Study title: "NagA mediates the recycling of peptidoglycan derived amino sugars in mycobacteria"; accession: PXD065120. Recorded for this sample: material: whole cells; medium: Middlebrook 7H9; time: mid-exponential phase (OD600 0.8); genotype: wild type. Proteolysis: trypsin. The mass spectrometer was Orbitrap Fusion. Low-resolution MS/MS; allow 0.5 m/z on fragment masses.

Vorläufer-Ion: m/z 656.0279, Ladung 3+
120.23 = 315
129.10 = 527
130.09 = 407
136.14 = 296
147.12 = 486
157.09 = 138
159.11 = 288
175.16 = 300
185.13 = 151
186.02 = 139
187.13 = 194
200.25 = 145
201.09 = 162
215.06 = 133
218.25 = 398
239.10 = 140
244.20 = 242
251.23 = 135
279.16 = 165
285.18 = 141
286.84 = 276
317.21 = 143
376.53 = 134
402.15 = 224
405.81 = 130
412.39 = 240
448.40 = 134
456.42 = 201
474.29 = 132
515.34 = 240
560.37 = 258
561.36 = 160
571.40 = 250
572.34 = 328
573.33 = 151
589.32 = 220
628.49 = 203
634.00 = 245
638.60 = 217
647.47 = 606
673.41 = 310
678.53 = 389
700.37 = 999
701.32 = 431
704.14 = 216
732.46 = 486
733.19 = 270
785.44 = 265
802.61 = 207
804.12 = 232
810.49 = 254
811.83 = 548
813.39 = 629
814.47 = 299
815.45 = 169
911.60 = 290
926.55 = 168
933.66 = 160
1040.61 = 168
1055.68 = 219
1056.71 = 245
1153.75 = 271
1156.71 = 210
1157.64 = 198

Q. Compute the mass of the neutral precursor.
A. 1965.062 Da, where the mass equals 3 times (m/z − 1.00728).

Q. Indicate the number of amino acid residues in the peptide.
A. 17 amino acid residues.

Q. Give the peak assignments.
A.
129.10 → a1 or y1-H2O
147.12 → y1
159.11 → immonium W
218.25 → y2
286.84 → b5²⁺
317.21 → y3
402.15 → b3
405.81 → y7²⁺
456.42 → y8²⁺
515.34 → b4
560.37 → y5
572.34 → b5
573.33 → b5+i
634.00 → y11²⁺
638.60 → b11-H2O²⁺
647.47 → b11²⁺
673.41 → y6
700.37 → b6
701.32 → b6+i
704.14 → b12²⁺
732.46 → b13²⁺
785.44 → a7
810.49 → y7
813.39 → b7
814.47 → b7+i
911.60 → y8
926.55 → b8
1040.61 → y9
1055.68 → b9
1153.75 → y10
1156.71 → b10

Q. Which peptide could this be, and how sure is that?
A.
  RMNIGQILETHLGWVAK | 0.99

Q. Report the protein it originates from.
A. DNA-directed RNA polymerase subunit beta (rpoB, P60281), residues 916 to 932.